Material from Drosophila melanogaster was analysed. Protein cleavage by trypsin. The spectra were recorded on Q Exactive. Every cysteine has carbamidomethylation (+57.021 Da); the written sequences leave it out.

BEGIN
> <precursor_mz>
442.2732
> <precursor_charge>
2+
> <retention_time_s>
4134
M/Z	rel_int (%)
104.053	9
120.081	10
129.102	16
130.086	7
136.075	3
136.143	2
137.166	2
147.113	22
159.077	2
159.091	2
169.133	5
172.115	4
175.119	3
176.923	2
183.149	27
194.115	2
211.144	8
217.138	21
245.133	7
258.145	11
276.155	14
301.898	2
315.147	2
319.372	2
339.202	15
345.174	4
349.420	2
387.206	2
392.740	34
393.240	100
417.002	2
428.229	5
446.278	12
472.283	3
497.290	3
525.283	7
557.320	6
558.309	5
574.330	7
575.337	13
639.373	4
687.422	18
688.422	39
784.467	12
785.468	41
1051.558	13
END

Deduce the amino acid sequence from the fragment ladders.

For precursor m/z 442.2732 and charge 2+: neutral mass 882.532 Da.

y series, read from the C-terminus, beginning at water plus a proton (19.018):
y1 147.113: +128.095 = K
y3 446.278: +299.165 = tentatively L/I + W, order unknown
y4 574.330: +128.052 = Q
y5 687.422: +113.092 = L/I
y6 784.467: +97.045 = P
Remaining mass between the last y ion and MH+: 99.07 = V

Sequence with mass gaps: VPLQ{299.165}K. Mass does not tell L from I, so L stands for either.

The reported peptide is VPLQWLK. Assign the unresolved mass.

299.165 Da is WL, whose residues add up to 299.163.
Whole peptide: calculated 882.533 Da, measured 882.532.

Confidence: 98%
Peak assignments:
y_1-H2O 129.102
y_1-NH3 130.086
y_1 147.113
Imm-W 159.091
a_2 169.133
int(PLQ) 339.202
y_6++ 392.740
int(LQW) 428.229
y_3 446.278
int(PLQW) 525.283
y_4 574.330
y_5 687.422
y_6 784.467